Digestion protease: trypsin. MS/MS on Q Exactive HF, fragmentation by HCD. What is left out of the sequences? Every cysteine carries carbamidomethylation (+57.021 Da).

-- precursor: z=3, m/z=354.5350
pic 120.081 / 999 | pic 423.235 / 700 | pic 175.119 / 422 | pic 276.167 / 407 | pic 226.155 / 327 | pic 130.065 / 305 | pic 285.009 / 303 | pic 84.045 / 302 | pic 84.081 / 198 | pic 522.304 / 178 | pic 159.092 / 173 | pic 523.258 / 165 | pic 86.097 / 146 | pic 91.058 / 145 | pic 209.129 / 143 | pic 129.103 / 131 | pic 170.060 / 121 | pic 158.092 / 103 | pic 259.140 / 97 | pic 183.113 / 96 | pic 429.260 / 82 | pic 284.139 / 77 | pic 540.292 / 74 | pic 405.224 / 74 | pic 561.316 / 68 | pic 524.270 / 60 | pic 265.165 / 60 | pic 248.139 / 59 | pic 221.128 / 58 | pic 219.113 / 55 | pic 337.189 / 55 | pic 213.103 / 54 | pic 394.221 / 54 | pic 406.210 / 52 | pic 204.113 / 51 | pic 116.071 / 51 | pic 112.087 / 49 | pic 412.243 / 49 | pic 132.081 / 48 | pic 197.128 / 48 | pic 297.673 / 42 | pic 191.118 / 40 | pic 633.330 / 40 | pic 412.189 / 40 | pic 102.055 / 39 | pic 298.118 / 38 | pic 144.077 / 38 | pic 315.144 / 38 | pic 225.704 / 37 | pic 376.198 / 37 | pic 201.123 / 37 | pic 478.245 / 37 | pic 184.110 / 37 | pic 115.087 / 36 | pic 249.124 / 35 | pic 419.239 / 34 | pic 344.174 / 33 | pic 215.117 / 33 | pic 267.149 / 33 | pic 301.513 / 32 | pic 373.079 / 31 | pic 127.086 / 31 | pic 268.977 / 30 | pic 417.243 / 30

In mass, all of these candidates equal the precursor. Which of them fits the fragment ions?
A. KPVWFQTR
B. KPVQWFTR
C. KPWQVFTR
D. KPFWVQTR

C = KPWQVFTR. Matched b and y ions: 3 for A, 4 for B, 6 for C and 3 for D.

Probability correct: 99%
Fragment matches: y(1)+ 175.119; y(2)+ 276.167; y(3)+ 423.235; y(4)+ 522.304; b(2)+ 226.155; b(4)+ 540.292; y(1)-NH3+ 158.092; y(2)-NH3+ 259.140; y(3)-H2O+ 405.224; y(3)-NH3+ 406.210; y(5)-NH3+ 633.330; b(2)-NH3+ 209.129; b(3)-H2O+ 394.221; internal FT-CO 221.128; internal FT 249.124; internal PW 284.139; internal WQ 315.144; imm(Q-NH3) 84.045; imm(K-NH3) 84.081; imm(R-NH3) 112.087; imm(F) 120.081; imm(W) 159.092